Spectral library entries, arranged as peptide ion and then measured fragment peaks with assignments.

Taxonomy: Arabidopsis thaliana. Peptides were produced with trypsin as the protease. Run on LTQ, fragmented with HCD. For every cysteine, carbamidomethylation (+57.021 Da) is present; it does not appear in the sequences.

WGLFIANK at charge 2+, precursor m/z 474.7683
120.08 <80> (Imm-F)
129.10 <57> (y1-H2O)
130.06 <33>
130.09 <27> (y1-NH3)
132.08 <29>
136.08 <17>
140.14 <22>
141.10 <16>
143.12 <26>
145.06 <7>
147.11 <41> (y1)
159.09 <100> (Imm-W)
170.06 <70>
171.11 <7>
173.06 <7>
173.13 <7>
175.12 <30>
177.10 <12>
185.16 <9>
197.13 <7>
198.13 <7>
199.09 <7>
200.14 <8>
226.12 <18>
227.08 <22>
230.11 <8>
233.16 <10>
240.13 <7>
244.11 <19> (b2)
244.13 <8>
260.14 <6>
261.16 <30> (y2)
263.14 <41>
286.16 <6>
288.20 <10>
294.18 <26>
306.16 <8>
311.62 <21>
312.17 <9>
318.18 <17> (internal-GLF)
325.61 <9>
332.19 <30> (y3)
333.63 <7>
340.16 <10>
357.19 <9> (b3)
441.25 <6>
445.28 <18> (y4)
466.25 <9> (precursor-NH3^2+)
480.26 <22>
487.23 <14>
551.26 <7>
592.34 <22> (y5)
600.32 <7>
604.22 <7>
650.24 <8>
650.37 <7>
655.36 <6>
668.56 <6>
669.56 <7>
705.43 <7> (y6)
762.45 <29> (y7)
774.38 <8>
807.69 <7>
808.70 <18>
P(correct): 99%

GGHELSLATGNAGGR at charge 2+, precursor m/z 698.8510
129.10 <9>
130.09 <4>
136.08 <3>
138.07 <3>
147.11 <7>
155.08 <6>
158.09 <3> (y1-NH3)
167.09 <5>
175.12 <13> (y1)
224.11 <10> (a3)
229.09 <6>
234.10 <23> (b3-H2O)
239.11 <4> (internal-HE-CO)
249.10 <8> (internal-HE-H2O)
252.11 <69> (b3)
260.20 <4>
267.11 <17> (internal-HE)
277.12 <5>
289.16 <5> (y3)
353.16 <18> (a4)
360.20 <5> (y4)
362.18 <5> (internal-HEL-H2O)
363.14 <5> (b4-H2O)
380.19 <4> (internal-HEL)
381.15 <81> (b4)
397.11 <4>
423.26 <4>
440.18 <7>
449.21 <4>
454.19 <4>
454.26 <7>
466.24 <13> (a5)
467.23 <3>
494.23 <37> (b5)
531.26 <17> (y6)
563.25 <17> (b6-H2O)
581.26 <17> (b6)
623.81 <5>
632.31 <32> (y7)
641.83 <14> (y13^2+)
645.84 <5>
652.82 <3>
653.32 <5>
666.35 <3> (a7)
668.31 <9>
669.30 <3>
676.34 <9> (b7-H2O)
680.32 <5>
689.85 <13> (precursor-H2O^2+)
690.83 <3>
694.35 <8> (b7)
703.35 <57> (y8)
765.38 <7>
791.40 <8>
816.43 <40> (y9)
885.44 <4> (y10-H2O)
903.46 <100> (y10)
928.45 <4>
998.53 <3> (y11-H2O)
1016.55 <70> (y11)
1018.53 <4>
1127.58 <6> (y12-H2O)
1145.59 <43> (y12)
1147.57 <4>
P(correct): 99%

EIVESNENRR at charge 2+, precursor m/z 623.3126
120.08 <6>
127.09 <14>
129.07 <6>
129.10 <37>
130.09 <10>
136.08 <16>
141.10 <6>
143.12 <53>
144.08 <8>
147.11 <11>
167.09 <43>
175.12 <54> (y1)
188.14 <13>
197.13 <14>
215.14 <87> (a2)
216.13 <21>
221.09 <11>
225.04 <8>
225.12 <11> (b2-H2O)
229.12 <11> (internal-VE)
239.09 <12>
243.13 <47> (b2)
244.13 <7>
292.10 <7>
295.10 <8>
299.06 <6>
299.17 <7>
300.33 <8>
303.18 <8>
324.19 <10> (b3-H2O)
341.19 <9>
388.19 <46> (y6^2+)
445.26 <8> (y3)
450.21 <8>
471.24 <7> (b4)
478.21 <11>
494.24 <6>
496.21 <20>
502.25 <23> (y8^2+)
558.79 <29> (y9^2+)
605.29 <13>
606.30 <17>
614.31 <100> (precursor-H2O^2+)
671.33 <10> (y5-NH3)
713.36 <8>
730.31 <7>
746.38 <8>
758.36 <32> (y6-NH3)
775.38 <10> (y6)
844.39 <8>
869.40 <7>
870.38 <8>
887.40 <31> (y7-NH3)
904.42 <8> (y7)
915.45 <11>
948.45 <31>
986.46 <33> (y8-NH3)
987.48 <12>
1002.46 <11>
1003.48 <12> (y8)
1059.48 <9>
1071.51 <11> (b9)
1076.51 <7>
1089.51 <18>
P(correct): 99%

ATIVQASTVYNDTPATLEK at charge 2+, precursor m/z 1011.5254
120.08 <7>
129.10 <20> (y1-H2O)
136.08 <11> (Imm-Y)
147.11 <16> (y1)
159.09 <12>
173.09 <9> (b2)
175.12 <9>
183.15 <8>
185.16 <8> (internal-IV-CO)
200.10 <11> (internal-QA)
213.16 <7> (internal-IV)
215.14 <7> (internal-TI)
228.13 <24> (internal-VQ)
234.14 <10>
255.11 <9>
258.14 <9> (y2-H2O)
268.16 <100> (b3-H2O)
276.15 <14> (y2)
286.18 <41> (b3)
299.17 <14> (internal-VQA)
300.34 <8>
315.18 <8>
339.20 <6>
341.22 <11> (internal-IVQ)
354.17 <7>
357.25 <17> (a4)
358.18 <7>
385.24 <34> (b4)
389.24 <15> (y3)
397.21 <14>
451.23 <8>
452.21 <6>
490.29 <20> (y4)
495.29 <12> (b5-H2O)
496.27 <9> (b5-NH3)
512.27 <9> (internal-PATLE)
513.30 <10>
566.33 <15> (b6-H2O)
584.34 <18> (b6)
658.38 <99> (y6)
736.40 <16>
737.39 <7>
754.41 <7> (b8-H2O)
759.42 <35> (y7)
810.39 <8>
874.45 <20> (y8)
988.49 <32> (y9)
993.46 <6>
994.47 <9>
1134.53 <7> (y10-NH3)
1151.55 <99> (y10)
1250.62 <33> (y11)
1351.67 <29> (y12)
1353.65 <6>
1402.65 <6>
1421.68 <7> (y13-NH3)
1438.70 <54> (y13)
1440.68 <10>
1451.60 <9>
1491.70 <7>
1509.74 <44> (y14)
1620.77 <19> (y15-NH3)
1637.79 <16> (y15)
1639.74 <7>
P(correct): 99%

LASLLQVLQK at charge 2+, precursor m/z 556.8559
120.08 <100>
129.10 <75> (y1-H2O)
130.06 <17>
130.09 <29> (y1-NH3)
136.08 <48>
137.70 <13>
143.12 <28>
147.11 <47> (y1)
155.12 <15>
157.13 <95> (a2)
159.08 <23>
159.09 <28>
167.09 <26>
169.13 <25>
173.13 <32>
175.12 <30>
183.11 <16>
185.13 <69> (b2)
186.09 <17>
186.12 <14>
187.11 <20>
196.14 <18>
197.13 <37>
199.18 <29>
200.14 <20>
201.12 <44>
215.14 <22>
225.01 <42>
225.05 <17>
225.07 <33>
225.09 <29>
225.12 <16>
227.10 <17>
227.17 <22>
228.13 <19>
229.12 <19>
229.15 <37>
233.16 <18>
242.15 <38>
244.16 <18> (a3)
254.15 <40> (b3-H2O)
258.14 <21> (y2-NH3)
272.16 <28> (b3)
275.17 <28> (y2)
294.18 <24>
300.33 <27>
301.15 <17>
341.21 <17> (internal-LQV)
388.25 <45> (y3)
474.77 <19>
487.32 <23> (y4)
488.77 <20>
541.34 <14>
550.05 <14>
580.83 <20>
613.34 <13>
615.38 <23> (y5)
728.47 <55>
841.54 <18> (y7)
871.45 <25>
928.58 <68> (y8)
929.57 <19>
1137.84 <14>
1154.12 <14>
P(correct): 99%